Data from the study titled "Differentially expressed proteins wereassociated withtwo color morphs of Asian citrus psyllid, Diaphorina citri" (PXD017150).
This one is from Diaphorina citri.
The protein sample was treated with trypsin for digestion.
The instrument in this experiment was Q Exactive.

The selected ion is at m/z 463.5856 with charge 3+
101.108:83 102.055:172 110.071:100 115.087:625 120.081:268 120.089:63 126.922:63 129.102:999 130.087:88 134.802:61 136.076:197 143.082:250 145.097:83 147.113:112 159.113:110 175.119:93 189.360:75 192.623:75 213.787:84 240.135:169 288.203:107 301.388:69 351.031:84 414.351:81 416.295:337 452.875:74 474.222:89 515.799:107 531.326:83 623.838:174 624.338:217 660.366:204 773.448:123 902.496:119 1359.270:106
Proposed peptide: AASEKEIEDIRK
Chance of being right: 0.99
Could also be: none
Mass error: +3.1 ppm
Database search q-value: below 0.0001
Protein: Lamin Dm0 (LOC103510146, A0A1S3D420)
Residues: 107-118
Order not fixed by the main ion series: S3-E4, I10-R11
Peak annotations: 101.108 (imm. K), 102.055 (imm. E), 115.087 (a2), 129.102 (y1-H2O), 130.087 (y1-NH3), 143.082 (b2), 147.113 (y1), 416.295 (y3), 474.222 (int SEKE), 515.799 (y8++), 531.326 (y4), 623.838 (y10++), 624.338 (y10++ 13C), 660.366 (y5), 773.448 (y6), 902.496 (y7)